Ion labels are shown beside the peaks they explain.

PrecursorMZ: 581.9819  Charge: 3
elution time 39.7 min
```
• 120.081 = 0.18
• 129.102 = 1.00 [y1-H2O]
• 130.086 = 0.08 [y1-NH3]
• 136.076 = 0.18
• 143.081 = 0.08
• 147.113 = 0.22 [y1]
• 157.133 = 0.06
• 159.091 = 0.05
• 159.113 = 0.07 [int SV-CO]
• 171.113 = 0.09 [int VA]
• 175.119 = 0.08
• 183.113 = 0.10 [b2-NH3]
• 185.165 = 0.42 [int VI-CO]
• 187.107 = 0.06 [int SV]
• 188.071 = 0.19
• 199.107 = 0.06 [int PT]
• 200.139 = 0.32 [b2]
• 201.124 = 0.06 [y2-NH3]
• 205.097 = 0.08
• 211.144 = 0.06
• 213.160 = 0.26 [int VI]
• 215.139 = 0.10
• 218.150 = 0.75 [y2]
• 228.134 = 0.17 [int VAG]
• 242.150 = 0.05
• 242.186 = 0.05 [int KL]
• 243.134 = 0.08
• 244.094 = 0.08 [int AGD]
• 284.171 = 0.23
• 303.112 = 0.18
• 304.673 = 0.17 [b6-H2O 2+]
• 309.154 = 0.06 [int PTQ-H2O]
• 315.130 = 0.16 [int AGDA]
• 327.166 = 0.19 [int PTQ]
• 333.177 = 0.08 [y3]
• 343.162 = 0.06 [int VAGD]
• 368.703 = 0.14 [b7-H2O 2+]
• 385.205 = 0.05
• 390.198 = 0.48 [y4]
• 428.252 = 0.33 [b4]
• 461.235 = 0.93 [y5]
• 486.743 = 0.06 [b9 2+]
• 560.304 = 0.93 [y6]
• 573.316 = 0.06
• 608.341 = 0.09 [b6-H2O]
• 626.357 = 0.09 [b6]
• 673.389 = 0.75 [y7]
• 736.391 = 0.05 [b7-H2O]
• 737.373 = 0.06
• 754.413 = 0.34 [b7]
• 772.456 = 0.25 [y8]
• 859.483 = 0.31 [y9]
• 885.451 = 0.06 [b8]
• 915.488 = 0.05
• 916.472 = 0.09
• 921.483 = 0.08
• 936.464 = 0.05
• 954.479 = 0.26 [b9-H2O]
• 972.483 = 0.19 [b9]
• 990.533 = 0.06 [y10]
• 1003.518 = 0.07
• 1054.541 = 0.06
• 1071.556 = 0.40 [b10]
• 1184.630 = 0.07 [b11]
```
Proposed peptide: AKLDPTQMSVIVAGDAK 99%
Modifications: none; Molecular formula: C75H130N20O25S; Intensity explained: 83%; Bonds covered: 13 of 16; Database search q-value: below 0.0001; Source protein: Peptidase, M16 family (CCNA_03699, A0A0H3CC94); Location: 902-918; Taxon: Caulobacter vibrioides; Neutral mass: 1742.924 Da

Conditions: Species of origin: Caulobacter vibrioides. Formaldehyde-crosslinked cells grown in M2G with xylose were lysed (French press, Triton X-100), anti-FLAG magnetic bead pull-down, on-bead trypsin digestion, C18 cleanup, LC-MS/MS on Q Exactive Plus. The digest was prepared with trypsin. Fragmentation was carried out by HCD, with Q Exactive Plus as the instrument.